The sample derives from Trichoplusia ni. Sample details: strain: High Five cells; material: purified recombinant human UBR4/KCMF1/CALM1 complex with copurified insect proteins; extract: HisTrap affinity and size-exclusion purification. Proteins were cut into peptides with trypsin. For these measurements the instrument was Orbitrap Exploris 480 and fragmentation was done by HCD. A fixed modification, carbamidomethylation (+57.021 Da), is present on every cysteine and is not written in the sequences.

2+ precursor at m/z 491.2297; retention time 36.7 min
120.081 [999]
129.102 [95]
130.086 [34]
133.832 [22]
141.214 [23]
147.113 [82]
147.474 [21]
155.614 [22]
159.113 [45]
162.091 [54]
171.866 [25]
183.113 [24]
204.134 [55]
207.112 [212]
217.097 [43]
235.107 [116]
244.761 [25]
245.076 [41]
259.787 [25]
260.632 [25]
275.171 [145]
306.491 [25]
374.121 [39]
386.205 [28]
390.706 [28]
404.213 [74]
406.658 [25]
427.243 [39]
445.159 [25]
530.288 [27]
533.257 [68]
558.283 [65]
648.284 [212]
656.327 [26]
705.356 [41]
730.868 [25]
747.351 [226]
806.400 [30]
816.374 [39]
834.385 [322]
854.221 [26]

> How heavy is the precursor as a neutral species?
980.445 Da, where the mass equals 2 times (m/z − 1.00728).

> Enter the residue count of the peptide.
Length: 9 residues.

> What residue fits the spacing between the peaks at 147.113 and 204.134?
The two peaks differ by 57.021; this matches glycine (G), residue mass 57.021.

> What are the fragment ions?
* 147.113 = y(1)
* 204.134 = y(2)
* 275.171 = y(3)
* 404.213 = y(4)
* 533.257 = y(5)
* 648.284 = y(6)
* 747.351 = y(7)
* 834.385 = y(8)
* 235.107 = b(2)
* 129.102 = y(1)-H2O
* 130.086 = y(1)-NH3
* 386.205 = y(4)-H2O
* 816.374 = y(8)-H2O
* 217.097 = b(2)-H2O
* 207.112 = a(2)
* 245.076 = int DE
* 374.121 = int DEE
* 445.159 = int DEEA
* 120.081 = imm(F)

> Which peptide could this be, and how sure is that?
1. FSVDEEAGK | 0.99

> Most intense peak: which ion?
m/z 120.081 represents imm(F), namely the immonium ion of phenylalanine.

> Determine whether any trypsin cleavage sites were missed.
Zero missed sites.

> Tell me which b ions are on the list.
b2.

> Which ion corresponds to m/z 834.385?
The ion y(8) accounts for m/z 834.385: the last 8 residues (SVDEEAGK), charge 1+.